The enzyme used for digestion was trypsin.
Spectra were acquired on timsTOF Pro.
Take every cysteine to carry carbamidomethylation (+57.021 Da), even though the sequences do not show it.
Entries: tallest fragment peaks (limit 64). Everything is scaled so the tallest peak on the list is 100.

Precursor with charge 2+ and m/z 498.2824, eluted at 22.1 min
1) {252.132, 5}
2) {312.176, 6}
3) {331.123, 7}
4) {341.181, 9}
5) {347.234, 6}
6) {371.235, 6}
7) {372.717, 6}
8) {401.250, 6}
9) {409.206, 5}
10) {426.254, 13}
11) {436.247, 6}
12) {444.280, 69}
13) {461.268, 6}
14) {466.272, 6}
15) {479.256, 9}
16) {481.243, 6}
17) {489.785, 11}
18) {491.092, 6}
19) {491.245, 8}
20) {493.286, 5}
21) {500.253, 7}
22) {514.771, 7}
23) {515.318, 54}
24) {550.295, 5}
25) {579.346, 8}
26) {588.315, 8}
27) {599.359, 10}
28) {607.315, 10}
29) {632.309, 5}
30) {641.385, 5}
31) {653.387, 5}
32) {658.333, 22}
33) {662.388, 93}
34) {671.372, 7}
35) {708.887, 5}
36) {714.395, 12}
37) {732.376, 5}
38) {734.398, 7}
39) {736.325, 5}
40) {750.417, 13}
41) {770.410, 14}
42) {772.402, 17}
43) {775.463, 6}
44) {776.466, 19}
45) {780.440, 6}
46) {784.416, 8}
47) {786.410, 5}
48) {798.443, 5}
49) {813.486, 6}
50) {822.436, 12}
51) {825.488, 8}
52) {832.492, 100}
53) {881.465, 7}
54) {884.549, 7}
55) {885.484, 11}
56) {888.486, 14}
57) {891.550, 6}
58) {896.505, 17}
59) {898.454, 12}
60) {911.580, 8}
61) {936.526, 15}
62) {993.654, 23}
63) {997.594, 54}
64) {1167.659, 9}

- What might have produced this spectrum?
  1) YGIFAPLSK, probability 99%

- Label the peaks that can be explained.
    832.49 y8
  662.39 y6
  444.28 y4
  515.32 y5
  775.46 y7
  481.24 b4
  347.23 y3